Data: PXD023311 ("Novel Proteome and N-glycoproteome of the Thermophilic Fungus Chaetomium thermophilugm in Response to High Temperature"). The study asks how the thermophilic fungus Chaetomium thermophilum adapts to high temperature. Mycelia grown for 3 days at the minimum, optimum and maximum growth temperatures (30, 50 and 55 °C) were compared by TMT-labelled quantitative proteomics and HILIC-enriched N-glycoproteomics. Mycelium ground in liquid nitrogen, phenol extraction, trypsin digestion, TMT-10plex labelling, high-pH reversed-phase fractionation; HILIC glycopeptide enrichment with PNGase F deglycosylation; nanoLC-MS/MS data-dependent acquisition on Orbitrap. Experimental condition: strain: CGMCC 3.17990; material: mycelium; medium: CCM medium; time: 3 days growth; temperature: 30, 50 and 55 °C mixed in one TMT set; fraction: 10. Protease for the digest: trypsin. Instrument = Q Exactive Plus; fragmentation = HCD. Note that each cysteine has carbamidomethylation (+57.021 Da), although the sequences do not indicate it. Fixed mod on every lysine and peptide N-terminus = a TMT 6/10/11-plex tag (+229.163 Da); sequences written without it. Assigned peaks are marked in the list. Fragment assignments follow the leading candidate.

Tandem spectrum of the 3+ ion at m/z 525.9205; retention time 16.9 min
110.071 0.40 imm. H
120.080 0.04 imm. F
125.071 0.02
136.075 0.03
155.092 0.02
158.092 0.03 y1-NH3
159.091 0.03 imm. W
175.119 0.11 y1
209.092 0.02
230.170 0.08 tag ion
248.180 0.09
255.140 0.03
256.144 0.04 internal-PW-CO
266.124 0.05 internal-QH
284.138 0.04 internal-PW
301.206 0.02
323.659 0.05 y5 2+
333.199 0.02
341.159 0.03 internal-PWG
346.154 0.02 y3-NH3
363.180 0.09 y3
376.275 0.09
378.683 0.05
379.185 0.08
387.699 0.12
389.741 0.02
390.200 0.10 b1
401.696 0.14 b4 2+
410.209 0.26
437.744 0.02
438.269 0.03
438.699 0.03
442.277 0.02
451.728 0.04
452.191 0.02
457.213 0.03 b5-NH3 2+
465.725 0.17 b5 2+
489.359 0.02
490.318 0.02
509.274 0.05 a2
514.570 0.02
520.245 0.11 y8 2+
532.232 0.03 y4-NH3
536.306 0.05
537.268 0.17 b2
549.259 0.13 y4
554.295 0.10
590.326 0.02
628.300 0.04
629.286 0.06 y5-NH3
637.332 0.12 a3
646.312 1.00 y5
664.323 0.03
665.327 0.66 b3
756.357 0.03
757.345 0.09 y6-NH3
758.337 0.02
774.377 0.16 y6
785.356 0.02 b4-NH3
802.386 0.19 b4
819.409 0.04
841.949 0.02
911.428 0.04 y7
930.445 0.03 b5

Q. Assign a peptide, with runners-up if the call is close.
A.
  CFQHQPWGMR: 0.99